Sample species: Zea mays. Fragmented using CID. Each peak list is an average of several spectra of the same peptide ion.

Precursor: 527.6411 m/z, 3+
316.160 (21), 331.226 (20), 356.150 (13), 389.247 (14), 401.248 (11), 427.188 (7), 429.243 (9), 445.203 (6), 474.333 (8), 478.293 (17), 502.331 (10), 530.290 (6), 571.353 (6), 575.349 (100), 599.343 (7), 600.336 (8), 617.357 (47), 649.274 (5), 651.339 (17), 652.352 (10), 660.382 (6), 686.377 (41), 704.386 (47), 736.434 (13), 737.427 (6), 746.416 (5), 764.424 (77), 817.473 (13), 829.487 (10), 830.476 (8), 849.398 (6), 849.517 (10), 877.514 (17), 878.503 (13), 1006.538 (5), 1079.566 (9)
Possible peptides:
- KFLIDFLEPFALK (99%)
Modifications: none
Chemical formula: C80H121N15O18
Theoretical neutral mass: 1579.9014 Da
Cleavages seen: 8 of 12
Order not fixed by the main ion series: K1-L3, A11-K13
Assignments: internal PFA 316.160, y3 331.226, b3 389.247, internal PFAL 429.243, internal EPFA 445.203, a4 474.333, y4 478.293, b4 502.331, y5 575.349, b5-18 599.343, b5-17 600.336, b5 617.357, b11-18^2 652.352, y6-18 686.377, y6 704.386, a6 736.434, a6 M+1 737.427, b6-18 746.416, b6 764.424, y7 817.473, a7 849.517, b7 877.514, b7 M+1 878.503, b8 1006.538, y9 1079.566